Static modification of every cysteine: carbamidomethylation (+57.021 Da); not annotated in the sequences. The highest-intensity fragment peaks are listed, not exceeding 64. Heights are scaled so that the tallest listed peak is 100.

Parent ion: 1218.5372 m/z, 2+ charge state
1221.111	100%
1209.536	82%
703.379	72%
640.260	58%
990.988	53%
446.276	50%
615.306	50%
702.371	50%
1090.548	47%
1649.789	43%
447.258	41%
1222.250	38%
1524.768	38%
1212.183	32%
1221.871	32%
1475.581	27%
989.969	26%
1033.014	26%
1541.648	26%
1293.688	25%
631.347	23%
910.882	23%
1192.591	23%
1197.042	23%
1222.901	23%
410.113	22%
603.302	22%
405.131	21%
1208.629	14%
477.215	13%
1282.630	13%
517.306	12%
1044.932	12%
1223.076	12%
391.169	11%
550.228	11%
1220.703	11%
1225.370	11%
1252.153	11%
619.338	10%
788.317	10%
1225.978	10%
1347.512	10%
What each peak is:
517.306  y5
631.347  y6 +N
702.371  y7 +A
1649.789  y14
989.969  y17++ +SLE
640.260  b5-H2O
1209.536  precursor-H2O++
Proposed peptides: {"(pyro)-QCWSLEHCNFEFIANALGEK": "90%"}
Monoisotopic mass: 2435.0675 Da
Precursor mass error: -3.1 ppm
Explained intensity: 23%

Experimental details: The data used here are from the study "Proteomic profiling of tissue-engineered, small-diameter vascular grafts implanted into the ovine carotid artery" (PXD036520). Sample: Ovis aries. Enzyme used for proteolysis: trypsin. Which instrument? timsTOF Pro.